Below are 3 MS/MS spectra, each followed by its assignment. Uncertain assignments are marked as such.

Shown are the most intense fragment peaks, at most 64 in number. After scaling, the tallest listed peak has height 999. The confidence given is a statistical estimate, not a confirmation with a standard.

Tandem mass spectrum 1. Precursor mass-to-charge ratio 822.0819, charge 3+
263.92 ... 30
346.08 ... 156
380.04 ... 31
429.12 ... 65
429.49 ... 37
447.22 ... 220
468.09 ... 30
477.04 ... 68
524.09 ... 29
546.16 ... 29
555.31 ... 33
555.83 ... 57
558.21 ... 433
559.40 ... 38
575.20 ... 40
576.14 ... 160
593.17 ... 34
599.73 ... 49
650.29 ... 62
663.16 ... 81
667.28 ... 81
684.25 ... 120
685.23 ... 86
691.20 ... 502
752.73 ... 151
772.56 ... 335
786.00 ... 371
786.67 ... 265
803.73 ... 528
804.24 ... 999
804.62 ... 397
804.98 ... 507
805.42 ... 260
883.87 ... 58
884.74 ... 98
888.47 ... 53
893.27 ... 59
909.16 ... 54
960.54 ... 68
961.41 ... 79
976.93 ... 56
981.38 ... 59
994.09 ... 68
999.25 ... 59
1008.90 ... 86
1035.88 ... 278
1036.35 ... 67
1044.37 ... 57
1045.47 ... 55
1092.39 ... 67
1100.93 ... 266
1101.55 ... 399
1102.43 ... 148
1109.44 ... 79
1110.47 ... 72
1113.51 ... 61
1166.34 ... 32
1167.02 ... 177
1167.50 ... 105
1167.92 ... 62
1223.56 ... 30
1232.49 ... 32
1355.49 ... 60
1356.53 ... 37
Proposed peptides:
#1 WGVNVQPLSGAPANLYVYSAIMN 75%
Fragment annotation: 263.92 -> y2 | 960.54 -> y8 | 1355.49 -> y12 | 684.25 -> b6 | 981.38 -> b9 | 1109.44 -> b11 | 555.31 -> b11 2+ | 752.73 -> b15 2+ | 883.87 -> b17 2+ | 1008.90 -> b19 2+ | 1101.55 -> b21 2+ | 1167.02 -> b22 2+ | 667.28 -> b6-NH3 | 1356.53 -> y12 13C

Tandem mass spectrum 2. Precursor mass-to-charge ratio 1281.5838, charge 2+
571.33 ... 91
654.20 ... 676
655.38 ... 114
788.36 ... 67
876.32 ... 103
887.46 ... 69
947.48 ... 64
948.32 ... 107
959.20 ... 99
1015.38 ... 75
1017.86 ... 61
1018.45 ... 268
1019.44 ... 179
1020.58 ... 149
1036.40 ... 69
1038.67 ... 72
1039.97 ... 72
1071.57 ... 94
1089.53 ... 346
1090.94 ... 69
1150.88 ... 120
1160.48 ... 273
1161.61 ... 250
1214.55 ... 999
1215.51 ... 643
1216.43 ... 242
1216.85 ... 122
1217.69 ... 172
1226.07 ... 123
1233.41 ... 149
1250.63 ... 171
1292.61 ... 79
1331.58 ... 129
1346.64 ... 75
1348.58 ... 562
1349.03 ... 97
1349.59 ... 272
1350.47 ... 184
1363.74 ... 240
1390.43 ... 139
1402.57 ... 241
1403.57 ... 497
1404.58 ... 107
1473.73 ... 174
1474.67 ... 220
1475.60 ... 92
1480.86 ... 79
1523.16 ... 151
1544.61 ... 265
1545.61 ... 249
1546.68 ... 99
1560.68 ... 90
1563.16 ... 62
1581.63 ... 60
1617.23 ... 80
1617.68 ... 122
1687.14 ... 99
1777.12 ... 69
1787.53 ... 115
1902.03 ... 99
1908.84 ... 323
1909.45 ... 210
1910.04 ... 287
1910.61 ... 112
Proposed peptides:
#1 YQQATAAAAAAAAGMPGQFMPPMFY 90%
Modified residues: none | Chemical formula: C116H168N28O32S3 | Matched intensity: 54% | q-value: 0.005 | Protein match: Polyadenylate-binding protein, cytoplasmic and nuclear (PAB1, P04147) | Order not fixed by the main ion series: Y1-A9, P16-M20, P21-Y25
Fragment annotation: 654.20 -> y5 | 1214.55 -> y10 | 1402.57 -> y12 | 1473.73 -> y13 | 1544.61 -> y14 | 876.32 -> b9 | 947.48 -> b10 | 1018.45 -> b11 | 1089.53 -> b12 | 1160.48 -> b13 | 1217.69 -> b14 | 1348.58 -> b15 | 1908.84 -> b20 | 788.36 -> b8-NH3 | 1071.57 -> b12-H2O | 1331.58 -> b15-NH3 | 1474.67 -> a17 | 655.38 -> y5 13C | 1019.44 -> b11 13C | 1161.61 -> b13 13C | 1215.51 -> y10 13C | 1545.61 -> y14 13C

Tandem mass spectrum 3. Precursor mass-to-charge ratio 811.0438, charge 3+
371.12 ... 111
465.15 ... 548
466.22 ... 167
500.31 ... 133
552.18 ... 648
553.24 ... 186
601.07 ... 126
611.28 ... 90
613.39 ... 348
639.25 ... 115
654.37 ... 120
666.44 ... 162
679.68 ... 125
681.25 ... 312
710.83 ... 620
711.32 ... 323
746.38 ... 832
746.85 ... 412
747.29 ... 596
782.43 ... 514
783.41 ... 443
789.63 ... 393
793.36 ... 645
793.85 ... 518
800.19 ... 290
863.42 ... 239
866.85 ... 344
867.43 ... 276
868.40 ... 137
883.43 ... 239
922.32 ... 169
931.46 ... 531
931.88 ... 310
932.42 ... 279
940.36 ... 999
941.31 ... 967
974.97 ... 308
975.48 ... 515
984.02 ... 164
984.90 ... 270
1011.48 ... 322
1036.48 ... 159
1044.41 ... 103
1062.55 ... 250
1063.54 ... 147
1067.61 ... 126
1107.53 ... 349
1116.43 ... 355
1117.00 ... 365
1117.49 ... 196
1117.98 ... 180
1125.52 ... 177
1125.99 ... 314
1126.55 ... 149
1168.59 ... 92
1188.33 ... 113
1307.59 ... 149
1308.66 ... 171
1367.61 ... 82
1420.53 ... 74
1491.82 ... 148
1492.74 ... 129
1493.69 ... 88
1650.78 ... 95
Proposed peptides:
#1 ALALGSSTVMMGGMLAGTTESPGEY 90%
Modified residues: none | Chemical formula: C102H167N25O37S3 | Matched intensity: 46% | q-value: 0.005 | Order not fixed by the main ion series: A1-M10, G12-M14, P22-E24
Fragment annotation: 465.15 -> y4 | 552.18 -> y5 | 681.25 -> y6 | 883.43 -> y8 | 940.36 -> y9 | 1011.48 -> y10 | 931.46 -> b10 | 1062.55 -> b11 | 1307.59 -> b14 | 654.37 -> b14 2+ | 1420.53 -> b15 | 710.83 -> b15 2+ | 1491.82 -> b16 | 746.38 -> b16 2+ | 984.02 -> b21 2+ | 1125.99 -> b24 2+ | 922.32 -> y9-H2O | 1044.41 -> b11-H2O | 866.85 -> b19-H2O 2+ | 974.97 -> b21-H2O 2+ | 1116.43 -> b24-H2O 2+ | 782.43 -> y7 or b9-H2O | 466.22 -> y4 13C | 553.24 -> y5 13C | 1063.54 -> b11 13C | 1492.74 -> b16 13C

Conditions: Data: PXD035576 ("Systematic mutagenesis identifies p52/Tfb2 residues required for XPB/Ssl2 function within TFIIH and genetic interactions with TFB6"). Taxon: Saccharomyces cerevisiae. Rad3-protein A IgG-Dynabead pull-down from whole-cell extract, TEV elution, S-Trap trypsin digestion; Easy nLC1000 C18 nano-LC, 60 min gradient; Orbitrap Eclipse DDA with ion-trap CID MS2; MaxQuant label-free iBAQ. Protein digestion was performed with trypsin. Analysis was carried out on Orbitrap Eclipse. Fragments were measured at unit resolution, so match them within 0.5 m/z.